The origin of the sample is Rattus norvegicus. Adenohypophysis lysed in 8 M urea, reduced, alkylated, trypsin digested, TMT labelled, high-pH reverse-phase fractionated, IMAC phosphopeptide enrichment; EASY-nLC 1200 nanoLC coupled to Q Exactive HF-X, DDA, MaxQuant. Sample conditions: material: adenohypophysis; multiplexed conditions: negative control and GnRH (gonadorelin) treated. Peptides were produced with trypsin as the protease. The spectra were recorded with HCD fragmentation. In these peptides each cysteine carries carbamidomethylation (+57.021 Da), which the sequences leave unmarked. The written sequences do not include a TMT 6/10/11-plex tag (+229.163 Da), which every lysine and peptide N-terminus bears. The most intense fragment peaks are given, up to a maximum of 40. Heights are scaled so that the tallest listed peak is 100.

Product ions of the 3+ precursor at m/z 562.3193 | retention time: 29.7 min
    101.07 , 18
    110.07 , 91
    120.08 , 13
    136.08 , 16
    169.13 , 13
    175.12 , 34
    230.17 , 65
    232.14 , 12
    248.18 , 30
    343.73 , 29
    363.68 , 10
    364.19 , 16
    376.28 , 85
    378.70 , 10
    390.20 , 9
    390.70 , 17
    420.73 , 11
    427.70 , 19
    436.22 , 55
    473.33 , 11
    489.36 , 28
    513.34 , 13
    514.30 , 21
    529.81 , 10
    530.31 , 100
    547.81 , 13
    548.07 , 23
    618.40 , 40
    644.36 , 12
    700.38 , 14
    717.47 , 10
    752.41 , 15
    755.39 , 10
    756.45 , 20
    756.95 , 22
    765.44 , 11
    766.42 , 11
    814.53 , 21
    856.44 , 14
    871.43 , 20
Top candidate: FHQNDPVEIK, probability 0.99
PTMs: only the fixed ones
Calculated monoisotopic mass: 1683.9350 Da
Explained intensity: 50%
Cleavages seen: 7 of 9
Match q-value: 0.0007
Source protein: Transmembrane 9 superfamily member 4 (Tm9sf4, Q4KLL4)
Location: 34-43
Assigned peaks:
    101.07 , 18 (imm Q)
    110.07 , 91 (imm H)
    120.08 , 13 (imm F)
    136.08 , 16 (unknown)
    169.13 , 13 (unknown)
    175.12 , 34 (unknown)
    230.17 , 65 (whole tag)
    232.14 , 12 (unknown)
    248.18 , 30 (unknown)
    343.73 , 29 (unknown)
    363.68 , 10 (unknown)
    364.19 , 16 (unknown)
    376.28 , 85 (y1+)
    378.70 , 10 (b4++)
    390.20 , 9 (unknown)
    390.70 , 17 (unknown)
    420.73 , 11 (unknown)
    427.70 , 19 (b5-NH3++)
    436.22 , 55 (b5++)
    473.33 , 11 (unknown)
    489.36 , 28 (y2+)
    513.34 , 13 (unknown)
    514.30 , 21 (b2+)
    529.81 , 10 (unknown)
    530.31 , 100 (unknown)
    547.81 , 13 (unknown)
    548.07 , 23 (unknown)
    618.40 , 40 (y3+)
    644.36 , 12 (unknown)
    700.38 , 14 (unknown)
    717.47 , 10 (y4+)
    752.41 , 15 (unknown)
    755.39 , 10 (unknown)
    756.45 , 20 (unknown)
    756.95 , 22 (unknown)
    765.44 , 11 (unknown)
    766.42 , 11 (unknown)
    814.53 , 21 (y5+)
    856.44 , 14 (unknown)
    871.43 , 20 (b5+)